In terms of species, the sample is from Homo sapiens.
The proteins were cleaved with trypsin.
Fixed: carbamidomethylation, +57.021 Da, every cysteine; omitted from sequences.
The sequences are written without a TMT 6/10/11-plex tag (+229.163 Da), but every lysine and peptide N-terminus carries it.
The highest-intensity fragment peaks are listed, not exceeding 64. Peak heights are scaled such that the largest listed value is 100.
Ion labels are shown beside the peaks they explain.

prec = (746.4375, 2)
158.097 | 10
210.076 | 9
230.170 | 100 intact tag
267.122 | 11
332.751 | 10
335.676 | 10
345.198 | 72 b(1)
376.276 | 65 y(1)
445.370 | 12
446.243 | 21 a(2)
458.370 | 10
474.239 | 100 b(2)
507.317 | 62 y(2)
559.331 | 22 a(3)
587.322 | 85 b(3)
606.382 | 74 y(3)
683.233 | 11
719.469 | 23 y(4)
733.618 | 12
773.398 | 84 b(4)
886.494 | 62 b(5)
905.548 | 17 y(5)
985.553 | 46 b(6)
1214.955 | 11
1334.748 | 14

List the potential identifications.
1) DELWLVMK [secure]

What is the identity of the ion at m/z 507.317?
The identity of the m/z 507.317 peak is y(2): the last 2 residues (MK), charge 1+.

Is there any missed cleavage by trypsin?
No, none.

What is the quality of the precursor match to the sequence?
Against the calculated m/z of 746.4359, the error is +2.1 ppm.

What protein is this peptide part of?
Serine/threonine-protein kinase OSR1 (OXSR1, O95747), residues 86 to 93 (not unique: other genes encoding it, 1).